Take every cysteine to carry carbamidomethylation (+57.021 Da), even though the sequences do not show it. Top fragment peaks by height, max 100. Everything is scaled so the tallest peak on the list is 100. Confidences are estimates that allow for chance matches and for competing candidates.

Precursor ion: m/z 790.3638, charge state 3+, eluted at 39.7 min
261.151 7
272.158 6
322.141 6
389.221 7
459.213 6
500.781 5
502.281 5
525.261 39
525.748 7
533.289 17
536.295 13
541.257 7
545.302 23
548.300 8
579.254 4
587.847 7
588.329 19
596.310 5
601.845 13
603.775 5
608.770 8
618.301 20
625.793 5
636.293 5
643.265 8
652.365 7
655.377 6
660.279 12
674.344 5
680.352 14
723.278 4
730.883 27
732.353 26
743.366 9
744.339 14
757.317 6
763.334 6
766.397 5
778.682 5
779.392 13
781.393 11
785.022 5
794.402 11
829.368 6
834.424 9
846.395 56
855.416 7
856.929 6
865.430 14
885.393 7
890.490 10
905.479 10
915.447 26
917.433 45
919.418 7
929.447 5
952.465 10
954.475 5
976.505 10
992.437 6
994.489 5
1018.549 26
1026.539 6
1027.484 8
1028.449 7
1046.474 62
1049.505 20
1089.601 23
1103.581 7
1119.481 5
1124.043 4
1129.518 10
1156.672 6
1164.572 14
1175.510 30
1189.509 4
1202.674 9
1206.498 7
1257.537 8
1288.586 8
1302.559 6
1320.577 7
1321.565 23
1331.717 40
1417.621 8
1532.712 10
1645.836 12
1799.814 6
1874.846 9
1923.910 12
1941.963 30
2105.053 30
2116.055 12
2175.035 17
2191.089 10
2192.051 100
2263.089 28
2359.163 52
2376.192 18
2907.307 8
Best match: GPYNNNPSFGASNPSANFGGIMR, probability 90%
Mods: none; Calculated monoisotopic mass: 2368.0655 Da; Error: +1.7 ppm; Protein: Protein involved in gliding motility SprA (SAMN05444388_101261, A0A1M5G5I4); Protein's organism: Flavobacterium johnsoniae; Observed mass: 2368.070 Da
Fragment matches: 846.40 -> y17-H2O++, 525.26 -> y10++, 1049.51 -> y10, 533.29 -> y5, 680.35 -> y6, 865.43 -> y8, 660.28 -> b6, 794.40 -> y7, 952.47 -> y9, 1417.62 -> b14, 855.42 -> y17++, 1206.50 -> b12, 1320.58 -> b13, 757.32 -> b7, 1302.56 -> b13-H2O, 1119.48 -> b11, 625.79 -> y12++, 1189.51 -> b12-NH3

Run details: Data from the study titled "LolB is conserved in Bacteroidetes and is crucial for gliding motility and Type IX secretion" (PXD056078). The sample analysed here came from Flavobacterium johnsoniae. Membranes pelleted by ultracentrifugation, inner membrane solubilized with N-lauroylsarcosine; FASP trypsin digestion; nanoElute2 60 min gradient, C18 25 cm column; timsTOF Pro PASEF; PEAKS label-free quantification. The protease used was trypsin. Which instrument? timsTOF Pro.